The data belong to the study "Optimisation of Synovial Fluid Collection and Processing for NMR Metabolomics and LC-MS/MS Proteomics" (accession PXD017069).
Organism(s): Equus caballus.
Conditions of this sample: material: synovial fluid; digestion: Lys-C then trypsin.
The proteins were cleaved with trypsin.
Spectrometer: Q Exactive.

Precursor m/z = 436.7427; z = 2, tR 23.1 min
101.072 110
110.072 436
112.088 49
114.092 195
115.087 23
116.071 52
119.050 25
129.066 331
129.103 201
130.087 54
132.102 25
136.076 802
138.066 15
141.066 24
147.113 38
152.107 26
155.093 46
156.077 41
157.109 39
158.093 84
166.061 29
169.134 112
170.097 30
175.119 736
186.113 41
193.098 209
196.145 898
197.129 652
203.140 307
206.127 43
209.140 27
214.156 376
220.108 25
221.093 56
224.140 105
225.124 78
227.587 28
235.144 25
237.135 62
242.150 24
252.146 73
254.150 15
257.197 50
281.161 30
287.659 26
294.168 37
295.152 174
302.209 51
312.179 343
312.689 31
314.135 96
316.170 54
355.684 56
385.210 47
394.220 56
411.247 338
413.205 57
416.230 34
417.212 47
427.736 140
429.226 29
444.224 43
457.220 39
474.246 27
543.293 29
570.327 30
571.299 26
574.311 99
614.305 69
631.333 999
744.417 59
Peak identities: 101.072 [a1] | 110.072 [imm(H)] | 112.088 [imm(R-NH3)] | 136.076 [imm(Y)] | 157.109 [y1-H2O] | 158.093 [y1-NH3] | 175.119 [y1] | 193.098 [internal GY-CO] | 209.140 [internal VH-CO] | 214.156 [a2] | 221.093 [internal GY] | 224.140 [b2-H2O] | 225.124 [b2-NH3] | 237.135 [internal VH] | 242.150 [b2] | 281.161 [b3-H2O] | 287.659 [y4²⁺] | 294.168 [y2-H2O] | 295.152 [y2-NH3] | 312.179 [y2] | 316.170 [y5²⁺] | 394.220 [y3-NH3] | 411.247 [y3] | 427.736 [p-H2O²⁺] | 444.224 [b4-H2O] | 457.220 [internal GYVH] | 543.293 [b5-H2O] | 574.311 [y4] | 614.305 [y5-NH3] | 631.333 [y5] | 744.417 [y6]
Top hit: QIGYVHR (confidence 99%)
Modifications: none | Elemental formula: C39H61N13O10 | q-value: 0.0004 | Measured neutral mass: 871.471 Da